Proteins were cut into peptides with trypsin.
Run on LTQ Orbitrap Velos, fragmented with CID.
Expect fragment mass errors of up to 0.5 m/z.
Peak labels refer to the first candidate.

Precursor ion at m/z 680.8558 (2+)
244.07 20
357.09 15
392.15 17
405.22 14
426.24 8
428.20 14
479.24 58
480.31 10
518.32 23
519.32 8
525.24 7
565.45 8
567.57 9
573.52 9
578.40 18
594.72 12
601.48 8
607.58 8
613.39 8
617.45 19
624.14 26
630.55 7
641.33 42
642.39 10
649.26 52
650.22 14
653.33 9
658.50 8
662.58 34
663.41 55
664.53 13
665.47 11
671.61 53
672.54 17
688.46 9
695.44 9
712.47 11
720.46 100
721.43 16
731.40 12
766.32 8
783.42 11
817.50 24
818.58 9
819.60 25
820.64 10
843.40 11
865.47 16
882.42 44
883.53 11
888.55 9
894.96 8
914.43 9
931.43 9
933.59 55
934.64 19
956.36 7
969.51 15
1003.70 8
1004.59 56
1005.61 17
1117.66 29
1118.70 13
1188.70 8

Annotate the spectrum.
b_2 (244.07), b_3 (357.09), y_4 (392.15), b_4 (428.20), y_5 (479.24), y_5 M+1 (480.31), b_5-NH3 (525.24), y_6 (578.40), a_6 (613.39), b_6 (641.33), b_6 M+1 (642.39), y_7 (649.26), y_7 M+1 (650.22), parent-H2O++ (671.61), b_7-NH3 (695.44), b_7 (712.47), y_8 (720.46), y_8 M+1 (721.43), b_8-NH3 (766.32), b_8 (783.42), y_9 (819.60), y_9 M+1 (820.64), b_9-NH3 (865.47), b_9 (882.42), b_9 M+1 (883.53), y_10 (933.59), y_10 M+1 (934.64), b_10 (969.51), y_11 (1004.59), y_11 M+1 (1005.61), y_12 (1117.66), y_12 M+1 (1118.70)

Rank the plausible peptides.
DQIANVAAVSSASK
Estimated probability: 0.99

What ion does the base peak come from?
The ion observed at m/z 720.46 is y_8. It represents the last 8 residues (AAVSSASK), charge 1+.